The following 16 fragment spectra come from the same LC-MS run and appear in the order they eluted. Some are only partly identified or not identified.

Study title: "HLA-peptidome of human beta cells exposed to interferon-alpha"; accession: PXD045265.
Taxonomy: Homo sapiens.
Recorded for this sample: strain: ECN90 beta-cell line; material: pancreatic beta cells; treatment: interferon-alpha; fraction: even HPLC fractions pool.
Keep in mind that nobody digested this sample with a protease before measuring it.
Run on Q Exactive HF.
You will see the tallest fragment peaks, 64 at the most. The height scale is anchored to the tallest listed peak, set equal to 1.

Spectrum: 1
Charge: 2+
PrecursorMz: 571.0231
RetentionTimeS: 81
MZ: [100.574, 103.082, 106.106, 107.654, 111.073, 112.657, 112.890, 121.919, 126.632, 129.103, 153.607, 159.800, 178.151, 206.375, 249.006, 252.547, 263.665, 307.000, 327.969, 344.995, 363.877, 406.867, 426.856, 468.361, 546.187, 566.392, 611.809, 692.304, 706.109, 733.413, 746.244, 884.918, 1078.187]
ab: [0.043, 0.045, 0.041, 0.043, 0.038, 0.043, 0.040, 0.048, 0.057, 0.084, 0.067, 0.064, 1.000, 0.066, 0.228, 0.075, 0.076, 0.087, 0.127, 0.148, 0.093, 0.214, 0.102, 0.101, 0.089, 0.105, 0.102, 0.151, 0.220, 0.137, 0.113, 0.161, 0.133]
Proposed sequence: no peptide assigned

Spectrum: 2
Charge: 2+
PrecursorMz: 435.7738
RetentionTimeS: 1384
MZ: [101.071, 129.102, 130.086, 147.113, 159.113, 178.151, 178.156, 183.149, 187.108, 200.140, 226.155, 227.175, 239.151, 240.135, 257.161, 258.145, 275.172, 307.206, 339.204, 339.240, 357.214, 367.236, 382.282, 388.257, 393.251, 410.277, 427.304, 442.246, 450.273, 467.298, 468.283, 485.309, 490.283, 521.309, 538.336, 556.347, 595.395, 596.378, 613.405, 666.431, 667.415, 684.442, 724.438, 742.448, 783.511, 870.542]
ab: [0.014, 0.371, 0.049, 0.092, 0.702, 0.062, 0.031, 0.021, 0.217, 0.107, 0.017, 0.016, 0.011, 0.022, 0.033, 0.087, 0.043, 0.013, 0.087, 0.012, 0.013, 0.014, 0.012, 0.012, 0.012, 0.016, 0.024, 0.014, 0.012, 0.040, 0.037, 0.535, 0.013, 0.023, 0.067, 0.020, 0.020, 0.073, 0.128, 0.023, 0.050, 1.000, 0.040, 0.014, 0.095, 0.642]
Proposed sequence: SVAKPIQK
Probability correct: 0.99
Bond coverage: 7 of 7
Fragment matches: imm. Q at 101.07, y1-H2O at 129.10, y1-NH3 at 130.09, y1 at 147.11, a2 at 159.11, b2 at 187.11, int(AK) at 200.14, int(KP) at 226.16, b3-H2O at 240.14, y2-H2O at 257.16, b3 at 258.15, y2 at 275.17, y5++ at 307.21, int(PIQ) at 339.20, int(KPI) at 339.24, y3 at 388.26, int(AKPI) at 410.28, y4-H2O at 467.30, y4-NH3 at 468.28, y4 at 485.31, b6 at 596.38, y5 at 613.41, y6-NH3 at 667.42, y6 at 684.44, b7 at 724.44, y7 at 783.51, p at 870.54

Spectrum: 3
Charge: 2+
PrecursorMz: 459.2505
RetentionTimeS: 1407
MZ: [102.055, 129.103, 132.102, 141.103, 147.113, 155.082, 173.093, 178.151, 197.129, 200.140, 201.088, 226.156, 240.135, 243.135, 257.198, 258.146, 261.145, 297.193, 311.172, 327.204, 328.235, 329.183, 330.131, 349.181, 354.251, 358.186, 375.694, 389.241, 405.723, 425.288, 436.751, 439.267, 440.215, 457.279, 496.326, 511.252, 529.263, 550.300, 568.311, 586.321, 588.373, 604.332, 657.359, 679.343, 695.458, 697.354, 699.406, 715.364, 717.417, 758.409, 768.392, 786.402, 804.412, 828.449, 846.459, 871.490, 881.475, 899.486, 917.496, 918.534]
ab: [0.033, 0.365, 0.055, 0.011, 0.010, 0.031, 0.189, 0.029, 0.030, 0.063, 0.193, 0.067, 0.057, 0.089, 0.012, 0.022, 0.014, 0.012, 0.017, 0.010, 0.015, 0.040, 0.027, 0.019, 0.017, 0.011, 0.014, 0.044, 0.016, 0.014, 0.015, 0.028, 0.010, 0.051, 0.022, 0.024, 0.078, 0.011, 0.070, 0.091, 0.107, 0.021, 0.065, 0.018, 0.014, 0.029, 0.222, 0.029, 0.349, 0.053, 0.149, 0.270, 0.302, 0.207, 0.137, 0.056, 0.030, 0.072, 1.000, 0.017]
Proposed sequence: AEEKAKEI
Probability correct: 0.95
Bond coverage: 6 of 7
Fragment matches: imm. E at 102.06, y1 at 132.10, a2 at 173.09, int(KA) at 200.14, b2 at 201.09, int(EK-H2O) at 240.14, y2-H2O at 243.14, int(EK) at 258.15, y2 at 261.15, int(KAK) at 328.24, b6++ at 329.18, b3 at 330.13, y3 at 389.24, b4-H2O at 440.22, int(EKAK) at 457.28, b5-H2O at 511.25, b5 at 529.26, y5 at 588.37, b6 at 657.36, y6-H2O at 699.41, y6 at 717.42, a7 at 758.41, b7-H2O at 768.39, b7 at 786.40, y7-H2O at 828.45, y7 at 846.46, p at 917.50

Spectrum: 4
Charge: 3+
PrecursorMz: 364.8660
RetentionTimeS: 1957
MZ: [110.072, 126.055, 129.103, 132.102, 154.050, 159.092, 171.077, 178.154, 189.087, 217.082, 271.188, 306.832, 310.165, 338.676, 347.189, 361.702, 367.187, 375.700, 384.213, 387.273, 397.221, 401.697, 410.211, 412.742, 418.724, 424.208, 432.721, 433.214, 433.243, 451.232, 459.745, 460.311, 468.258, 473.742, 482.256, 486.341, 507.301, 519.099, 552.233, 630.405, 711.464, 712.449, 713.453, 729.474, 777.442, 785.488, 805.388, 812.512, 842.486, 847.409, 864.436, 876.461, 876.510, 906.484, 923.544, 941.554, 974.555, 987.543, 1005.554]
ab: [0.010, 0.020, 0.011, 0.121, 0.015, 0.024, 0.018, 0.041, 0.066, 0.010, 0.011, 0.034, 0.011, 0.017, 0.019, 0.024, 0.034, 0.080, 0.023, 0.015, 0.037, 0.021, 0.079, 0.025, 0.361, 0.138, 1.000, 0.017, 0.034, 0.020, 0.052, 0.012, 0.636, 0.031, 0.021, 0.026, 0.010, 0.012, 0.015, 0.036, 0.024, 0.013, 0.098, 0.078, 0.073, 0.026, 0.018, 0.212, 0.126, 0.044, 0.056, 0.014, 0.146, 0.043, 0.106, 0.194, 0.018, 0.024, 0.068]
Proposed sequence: SEM(ox)SRVIRV
Probability correct: 0.90
Bond coverage: 6 of 8
Fragment matches: a2 at 189.09, b2 at 217.08, y3 at 387.27, b7-NH3++ at 401.70, b7++ at 410.21, y4 at 486.34, y6-H2O at 711.46, y6-NH3 at 712.45, y6 at 729.47, y7-CH4SO at 812.51, y7 at 876.51, y8-CH4SO at 941.55, y8-H2O at 987.54, y8 at 1005.55

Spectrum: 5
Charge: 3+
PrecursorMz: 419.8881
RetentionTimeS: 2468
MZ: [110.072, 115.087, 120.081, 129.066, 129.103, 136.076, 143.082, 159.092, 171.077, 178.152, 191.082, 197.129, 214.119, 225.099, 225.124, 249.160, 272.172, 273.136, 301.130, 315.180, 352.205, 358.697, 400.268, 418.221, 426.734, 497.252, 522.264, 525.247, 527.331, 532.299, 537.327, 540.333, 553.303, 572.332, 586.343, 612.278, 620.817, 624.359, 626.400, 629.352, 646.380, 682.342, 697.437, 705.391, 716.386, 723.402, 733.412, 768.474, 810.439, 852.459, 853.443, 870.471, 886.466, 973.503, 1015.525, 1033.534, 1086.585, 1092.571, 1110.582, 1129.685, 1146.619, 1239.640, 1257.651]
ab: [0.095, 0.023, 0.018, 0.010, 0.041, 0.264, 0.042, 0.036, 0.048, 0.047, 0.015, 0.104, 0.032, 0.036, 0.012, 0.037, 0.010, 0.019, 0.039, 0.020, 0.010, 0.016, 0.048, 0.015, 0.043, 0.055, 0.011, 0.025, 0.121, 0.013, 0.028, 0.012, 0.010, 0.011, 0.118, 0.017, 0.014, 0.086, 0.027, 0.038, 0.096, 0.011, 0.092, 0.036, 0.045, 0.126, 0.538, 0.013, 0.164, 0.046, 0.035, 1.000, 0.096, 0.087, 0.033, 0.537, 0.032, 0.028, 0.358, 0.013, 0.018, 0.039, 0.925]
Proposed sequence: (pyro)-QLYHSPARRF
Probability correct: 0.98
Bond coverage: 6 of 9
Fragment matches: imm. H at 110.07, imm. F at 120.08, imm. Y at 136.08, a2 at 197.13, int(HS) at 225.10, b2 at 225.12, int(YH-CO) at 273.14, int(YH) at 301.13, y5-NH3++ at 315.18, y6-NH3++ at 358.70, y7-H2O++ at 426.73, a4 at 497.25, b4 at 525.25, y4-NH3 at 532.30, b5 at 612.28, y5-NH3 at 629.35, y5 at 646.38, y6-NH3 at 716.39, y6 at 733.41, y7-H2O at 852.46, y7-NH3 at 853.44, y7 at 870.47, y8-H2O at 1015.53, y8 at 1033.53, b9 at 1092.57, y9 at 1146.62, p at 1257.65

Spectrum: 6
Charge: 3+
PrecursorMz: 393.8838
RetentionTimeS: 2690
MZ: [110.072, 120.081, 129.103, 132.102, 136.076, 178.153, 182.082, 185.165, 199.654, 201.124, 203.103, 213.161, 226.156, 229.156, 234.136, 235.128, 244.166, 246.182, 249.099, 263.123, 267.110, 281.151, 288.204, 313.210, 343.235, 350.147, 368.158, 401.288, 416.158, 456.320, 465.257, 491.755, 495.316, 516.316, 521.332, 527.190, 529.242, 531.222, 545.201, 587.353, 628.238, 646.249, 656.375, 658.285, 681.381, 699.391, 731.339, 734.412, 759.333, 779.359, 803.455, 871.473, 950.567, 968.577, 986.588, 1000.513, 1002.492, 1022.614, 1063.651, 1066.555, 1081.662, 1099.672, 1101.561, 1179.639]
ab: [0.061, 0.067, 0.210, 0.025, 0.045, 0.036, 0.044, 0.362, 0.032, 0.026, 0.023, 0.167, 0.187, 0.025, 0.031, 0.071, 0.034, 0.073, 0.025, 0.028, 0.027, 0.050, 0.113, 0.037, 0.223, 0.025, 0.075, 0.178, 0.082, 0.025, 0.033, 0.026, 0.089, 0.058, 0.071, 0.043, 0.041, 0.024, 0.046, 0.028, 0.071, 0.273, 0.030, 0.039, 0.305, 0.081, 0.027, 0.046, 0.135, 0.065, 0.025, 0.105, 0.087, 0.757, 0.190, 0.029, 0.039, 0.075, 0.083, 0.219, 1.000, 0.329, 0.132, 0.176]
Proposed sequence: no reliable match

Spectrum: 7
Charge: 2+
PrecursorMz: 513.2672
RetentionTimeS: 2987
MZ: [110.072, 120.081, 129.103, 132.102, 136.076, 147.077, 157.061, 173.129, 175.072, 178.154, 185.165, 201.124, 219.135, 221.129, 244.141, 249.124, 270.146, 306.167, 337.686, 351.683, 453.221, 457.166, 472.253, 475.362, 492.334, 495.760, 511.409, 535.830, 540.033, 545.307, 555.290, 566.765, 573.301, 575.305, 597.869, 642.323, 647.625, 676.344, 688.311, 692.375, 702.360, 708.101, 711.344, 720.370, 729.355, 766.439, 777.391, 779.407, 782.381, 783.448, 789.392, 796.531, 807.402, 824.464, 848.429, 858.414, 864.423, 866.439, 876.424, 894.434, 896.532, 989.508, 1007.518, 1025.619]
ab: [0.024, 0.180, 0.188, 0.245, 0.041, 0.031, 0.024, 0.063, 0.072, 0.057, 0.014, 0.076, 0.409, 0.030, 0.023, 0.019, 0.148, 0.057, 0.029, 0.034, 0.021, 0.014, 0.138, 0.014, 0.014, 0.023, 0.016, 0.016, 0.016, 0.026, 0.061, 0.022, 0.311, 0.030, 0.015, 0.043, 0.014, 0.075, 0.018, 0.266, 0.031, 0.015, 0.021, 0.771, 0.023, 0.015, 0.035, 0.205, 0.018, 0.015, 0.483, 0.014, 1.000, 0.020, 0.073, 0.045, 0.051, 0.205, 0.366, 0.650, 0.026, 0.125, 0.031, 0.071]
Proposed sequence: SRVETFSSL
Probability correct: 0.98
Bond coverage: 6 of 8
Fragment matches: imm. F at 120.08, y1 at 132.10, int(SS-CO) at 147.08, int(SS-H2O) at 157.06, int(SS) at 175.07, y2-H2O at 201.12, y2 at 219.14, int(TF-CO) at 221.13, b2 at 244.14, int(TF) at 249.12, y3 at 306.17, b6-H2O++ at 351.68, b4 at 472.25, a5 at 545.31, b5-H2O at 555.29, b5 at 573.30, a6 at 692.38, b6-H2O at 702.36, b6 at 720.37, a7 at 779.41, b7-H2O at 789.39, b7 at 807.40, a8 at 866.44, b8-H2O at 876.42, b8 at 894.43

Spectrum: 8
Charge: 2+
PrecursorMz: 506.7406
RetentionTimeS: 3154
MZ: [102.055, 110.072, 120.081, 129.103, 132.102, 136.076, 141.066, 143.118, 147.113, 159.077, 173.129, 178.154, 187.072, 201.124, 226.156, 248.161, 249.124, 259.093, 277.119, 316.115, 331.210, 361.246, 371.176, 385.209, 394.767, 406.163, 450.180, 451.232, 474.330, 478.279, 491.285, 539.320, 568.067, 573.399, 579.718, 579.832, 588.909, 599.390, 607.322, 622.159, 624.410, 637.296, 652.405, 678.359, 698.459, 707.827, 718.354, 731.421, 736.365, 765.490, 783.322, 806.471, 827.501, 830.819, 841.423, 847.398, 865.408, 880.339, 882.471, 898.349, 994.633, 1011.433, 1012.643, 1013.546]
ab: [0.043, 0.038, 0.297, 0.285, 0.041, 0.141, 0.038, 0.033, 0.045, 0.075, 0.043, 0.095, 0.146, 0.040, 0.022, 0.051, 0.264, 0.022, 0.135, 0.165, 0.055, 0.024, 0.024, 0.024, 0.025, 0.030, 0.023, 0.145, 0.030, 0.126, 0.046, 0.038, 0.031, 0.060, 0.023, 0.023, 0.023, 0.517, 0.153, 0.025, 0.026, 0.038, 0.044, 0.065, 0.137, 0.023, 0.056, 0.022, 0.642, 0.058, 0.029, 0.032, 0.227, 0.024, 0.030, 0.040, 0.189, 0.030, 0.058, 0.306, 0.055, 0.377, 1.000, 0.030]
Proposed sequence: FEEEFGRV
Probability correct: 0.95
Bond coverage: 5 of 7
Fragment matches: imm. E at 102.06, imm. F at 120.08, a2 at 249.12, b2 at 277.12, y3 at 331.21, b3 at 406.16, y4 at 478.28, y5 at 607.32, y6-H2O at 718.35, y6 at 736.37, y7-H2O at 847.40, y7 at 865.41

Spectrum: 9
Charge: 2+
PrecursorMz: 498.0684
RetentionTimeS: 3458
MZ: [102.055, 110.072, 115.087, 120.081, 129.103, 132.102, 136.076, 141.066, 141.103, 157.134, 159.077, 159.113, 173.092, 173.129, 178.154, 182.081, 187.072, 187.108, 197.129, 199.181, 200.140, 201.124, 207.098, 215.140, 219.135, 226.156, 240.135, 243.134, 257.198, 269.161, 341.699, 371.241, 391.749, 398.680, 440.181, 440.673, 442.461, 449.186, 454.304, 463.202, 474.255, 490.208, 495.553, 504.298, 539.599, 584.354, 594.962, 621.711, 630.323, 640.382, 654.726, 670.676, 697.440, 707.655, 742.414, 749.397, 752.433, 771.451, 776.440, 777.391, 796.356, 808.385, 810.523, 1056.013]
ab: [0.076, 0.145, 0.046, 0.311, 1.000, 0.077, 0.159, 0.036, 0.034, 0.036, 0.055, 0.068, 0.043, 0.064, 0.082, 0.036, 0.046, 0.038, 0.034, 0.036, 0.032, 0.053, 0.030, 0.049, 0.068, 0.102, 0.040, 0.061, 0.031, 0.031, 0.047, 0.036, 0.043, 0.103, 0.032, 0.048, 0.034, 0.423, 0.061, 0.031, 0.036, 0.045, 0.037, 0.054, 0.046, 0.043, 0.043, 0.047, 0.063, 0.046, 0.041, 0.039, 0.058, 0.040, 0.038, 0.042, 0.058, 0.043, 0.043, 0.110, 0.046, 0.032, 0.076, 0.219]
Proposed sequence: no reliable match

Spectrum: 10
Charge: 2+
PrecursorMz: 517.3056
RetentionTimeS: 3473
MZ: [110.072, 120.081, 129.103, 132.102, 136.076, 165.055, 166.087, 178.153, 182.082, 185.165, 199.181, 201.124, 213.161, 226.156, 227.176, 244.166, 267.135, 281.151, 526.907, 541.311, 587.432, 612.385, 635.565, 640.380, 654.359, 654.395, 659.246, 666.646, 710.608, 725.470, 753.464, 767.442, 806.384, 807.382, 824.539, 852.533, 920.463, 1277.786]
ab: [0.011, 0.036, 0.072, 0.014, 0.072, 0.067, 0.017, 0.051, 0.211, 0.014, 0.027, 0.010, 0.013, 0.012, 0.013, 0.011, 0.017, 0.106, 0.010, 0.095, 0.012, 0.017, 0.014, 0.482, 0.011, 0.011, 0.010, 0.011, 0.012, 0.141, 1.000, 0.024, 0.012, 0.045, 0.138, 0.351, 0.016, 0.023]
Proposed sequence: IRAAEVLVY
Probability correct: 0.90
Bond coverage: 4 of 8
Fragment matches: imm. Y at 136.08, y1 at 182.08, int(VL-CO) at 185.17, int(VL) at 213.16, y2 at 281.15, b5 at 541.31, a6 at 612.39, b6 at 640.38, a7 at 725.47, b7 at 753.46, a8 at 824.54, b8 at 852.53

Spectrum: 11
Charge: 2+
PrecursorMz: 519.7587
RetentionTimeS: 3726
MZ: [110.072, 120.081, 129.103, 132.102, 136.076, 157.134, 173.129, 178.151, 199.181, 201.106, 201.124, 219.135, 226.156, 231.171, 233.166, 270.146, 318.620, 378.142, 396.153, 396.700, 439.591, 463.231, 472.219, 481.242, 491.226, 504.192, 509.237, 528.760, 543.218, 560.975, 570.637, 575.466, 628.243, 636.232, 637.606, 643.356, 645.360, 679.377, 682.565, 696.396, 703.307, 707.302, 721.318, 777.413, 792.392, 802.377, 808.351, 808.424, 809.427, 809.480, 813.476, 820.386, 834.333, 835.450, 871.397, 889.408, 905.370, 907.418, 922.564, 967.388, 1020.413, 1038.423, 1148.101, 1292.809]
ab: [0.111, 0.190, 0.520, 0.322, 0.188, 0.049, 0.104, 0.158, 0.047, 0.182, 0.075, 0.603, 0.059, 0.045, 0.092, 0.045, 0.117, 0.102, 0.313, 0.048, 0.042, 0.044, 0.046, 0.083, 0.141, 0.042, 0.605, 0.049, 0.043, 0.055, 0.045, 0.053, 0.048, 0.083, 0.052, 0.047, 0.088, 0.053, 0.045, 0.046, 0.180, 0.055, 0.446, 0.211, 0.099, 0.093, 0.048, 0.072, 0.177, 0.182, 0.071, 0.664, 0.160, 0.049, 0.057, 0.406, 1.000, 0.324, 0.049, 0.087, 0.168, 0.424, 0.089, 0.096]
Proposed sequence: EEHLPDVSL
Probability correct: 0.95
Bond coverage: 5 of 8
Fragment matches: imm. H at 110.07, y1 at 132.10, y2-H2O at 201.12, y2 at 219.14, b3-H2O at 378.14, b3 at 396.15, int(HLPD) at 463.23, a4 at 481.24, b4-H2O at 491.23, b4 at 509.24, b6-H2O at 703.31, b6 at 721.32, a7 at 792.39, b7-H2O at 802.38, b7 at 820.39, b8-H2O at 889.41, b8 at 907.42

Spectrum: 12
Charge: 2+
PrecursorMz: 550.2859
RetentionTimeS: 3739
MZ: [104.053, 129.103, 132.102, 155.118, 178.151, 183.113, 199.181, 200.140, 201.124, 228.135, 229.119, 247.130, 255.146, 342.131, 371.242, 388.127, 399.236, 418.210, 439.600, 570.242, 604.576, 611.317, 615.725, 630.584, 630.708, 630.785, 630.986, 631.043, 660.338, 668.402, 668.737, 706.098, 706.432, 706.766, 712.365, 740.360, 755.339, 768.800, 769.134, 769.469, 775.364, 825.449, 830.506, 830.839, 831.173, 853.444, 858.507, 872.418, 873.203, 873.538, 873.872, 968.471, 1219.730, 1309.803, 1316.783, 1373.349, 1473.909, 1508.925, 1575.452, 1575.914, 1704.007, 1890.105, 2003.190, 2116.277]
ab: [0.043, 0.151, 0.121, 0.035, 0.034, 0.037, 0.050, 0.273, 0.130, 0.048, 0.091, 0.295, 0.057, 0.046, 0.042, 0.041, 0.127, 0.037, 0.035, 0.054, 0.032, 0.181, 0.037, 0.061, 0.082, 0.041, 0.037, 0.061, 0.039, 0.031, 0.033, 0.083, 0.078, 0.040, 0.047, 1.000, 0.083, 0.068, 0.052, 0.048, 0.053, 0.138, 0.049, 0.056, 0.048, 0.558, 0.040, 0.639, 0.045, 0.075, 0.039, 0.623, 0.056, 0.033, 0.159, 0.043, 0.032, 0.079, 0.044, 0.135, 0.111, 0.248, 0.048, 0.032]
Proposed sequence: VEPERELDL
Probability correct: 0.90
Not ruled out: KAAEPGDALDL (prob. 0.10)
Bond coverage: 5 of 8
Fragment matches, taking the likeliest candidate: y1 at 132.10, a2 at 201.12, b2 at 229.12, y2 at 247.13, int(REL) at 399.24, b5 at 611.32, a6 at 712.37, b6 at 740.36, a7 at 825.45, b7 at 853.44, b8 at 968.47

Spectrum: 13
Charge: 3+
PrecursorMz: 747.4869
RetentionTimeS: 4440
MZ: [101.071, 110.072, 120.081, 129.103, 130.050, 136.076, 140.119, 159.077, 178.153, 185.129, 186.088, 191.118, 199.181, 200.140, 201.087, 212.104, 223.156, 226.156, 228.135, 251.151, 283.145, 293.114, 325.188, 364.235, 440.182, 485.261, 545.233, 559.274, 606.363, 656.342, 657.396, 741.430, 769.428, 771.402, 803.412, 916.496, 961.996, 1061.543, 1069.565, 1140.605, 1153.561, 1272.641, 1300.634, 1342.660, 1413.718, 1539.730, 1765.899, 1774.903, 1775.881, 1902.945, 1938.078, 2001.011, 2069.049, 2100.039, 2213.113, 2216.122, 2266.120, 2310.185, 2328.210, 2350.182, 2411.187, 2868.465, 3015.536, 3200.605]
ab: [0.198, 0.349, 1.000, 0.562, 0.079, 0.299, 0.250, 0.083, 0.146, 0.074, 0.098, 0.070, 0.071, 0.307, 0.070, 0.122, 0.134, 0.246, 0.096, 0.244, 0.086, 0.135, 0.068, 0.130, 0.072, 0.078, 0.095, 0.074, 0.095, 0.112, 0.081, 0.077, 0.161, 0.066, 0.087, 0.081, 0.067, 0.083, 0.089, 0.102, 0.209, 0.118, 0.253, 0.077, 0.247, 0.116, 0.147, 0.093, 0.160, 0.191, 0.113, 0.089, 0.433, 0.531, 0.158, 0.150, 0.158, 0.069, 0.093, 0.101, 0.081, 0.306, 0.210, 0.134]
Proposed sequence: none found

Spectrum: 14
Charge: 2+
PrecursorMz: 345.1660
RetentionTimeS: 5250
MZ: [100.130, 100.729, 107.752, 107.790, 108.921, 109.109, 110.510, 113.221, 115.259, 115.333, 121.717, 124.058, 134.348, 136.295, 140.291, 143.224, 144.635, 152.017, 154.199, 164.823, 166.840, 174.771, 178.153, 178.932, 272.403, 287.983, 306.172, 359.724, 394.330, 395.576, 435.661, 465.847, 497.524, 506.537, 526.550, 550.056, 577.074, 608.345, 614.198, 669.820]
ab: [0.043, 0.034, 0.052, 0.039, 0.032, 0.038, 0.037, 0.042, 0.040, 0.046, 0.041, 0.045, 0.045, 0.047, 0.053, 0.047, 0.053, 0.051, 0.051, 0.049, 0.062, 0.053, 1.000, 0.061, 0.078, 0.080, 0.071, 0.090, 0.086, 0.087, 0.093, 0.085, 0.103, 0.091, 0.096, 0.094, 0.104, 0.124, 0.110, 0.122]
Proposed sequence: unknown

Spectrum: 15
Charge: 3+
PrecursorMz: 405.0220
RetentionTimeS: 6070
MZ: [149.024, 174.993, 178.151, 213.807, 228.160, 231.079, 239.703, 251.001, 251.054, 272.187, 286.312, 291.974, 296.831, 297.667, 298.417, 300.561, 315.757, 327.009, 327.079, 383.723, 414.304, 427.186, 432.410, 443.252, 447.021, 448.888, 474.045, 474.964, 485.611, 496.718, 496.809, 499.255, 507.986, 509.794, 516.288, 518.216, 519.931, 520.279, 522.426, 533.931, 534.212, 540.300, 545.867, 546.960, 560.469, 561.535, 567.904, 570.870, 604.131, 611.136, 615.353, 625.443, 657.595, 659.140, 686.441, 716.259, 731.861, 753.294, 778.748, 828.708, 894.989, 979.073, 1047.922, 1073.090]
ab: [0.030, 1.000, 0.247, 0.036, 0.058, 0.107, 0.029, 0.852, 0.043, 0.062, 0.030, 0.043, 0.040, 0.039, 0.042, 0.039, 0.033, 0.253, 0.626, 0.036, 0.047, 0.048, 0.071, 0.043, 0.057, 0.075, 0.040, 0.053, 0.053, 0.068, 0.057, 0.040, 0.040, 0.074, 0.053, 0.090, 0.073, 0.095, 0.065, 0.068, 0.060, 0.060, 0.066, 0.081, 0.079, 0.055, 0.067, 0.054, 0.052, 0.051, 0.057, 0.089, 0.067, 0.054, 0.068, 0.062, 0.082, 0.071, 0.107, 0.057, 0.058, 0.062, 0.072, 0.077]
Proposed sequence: not identified

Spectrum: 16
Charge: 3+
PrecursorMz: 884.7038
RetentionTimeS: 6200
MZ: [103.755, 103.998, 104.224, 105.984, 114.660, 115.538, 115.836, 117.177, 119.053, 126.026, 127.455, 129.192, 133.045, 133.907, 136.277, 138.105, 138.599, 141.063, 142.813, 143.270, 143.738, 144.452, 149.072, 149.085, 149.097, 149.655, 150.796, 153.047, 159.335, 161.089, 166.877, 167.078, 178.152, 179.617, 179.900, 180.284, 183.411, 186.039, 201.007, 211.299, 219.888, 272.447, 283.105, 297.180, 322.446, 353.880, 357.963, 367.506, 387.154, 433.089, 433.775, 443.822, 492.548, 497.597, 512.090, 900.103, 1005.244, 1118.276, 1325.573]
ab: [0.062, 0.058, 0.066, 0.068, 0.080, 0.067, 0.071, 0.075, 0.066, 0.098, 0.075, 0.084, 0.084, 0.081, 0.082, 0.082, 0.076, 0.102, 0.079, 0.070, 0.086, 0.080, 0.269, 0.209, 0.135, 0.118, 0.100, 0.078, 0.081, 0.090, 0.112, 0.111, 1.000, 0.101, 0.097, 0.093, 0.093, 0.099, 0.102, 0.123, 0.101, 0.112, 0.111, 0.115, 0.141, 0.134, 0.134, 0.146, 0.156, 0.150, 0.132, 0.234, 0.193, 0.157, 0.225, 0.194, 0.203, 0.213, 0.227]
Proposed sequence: not identified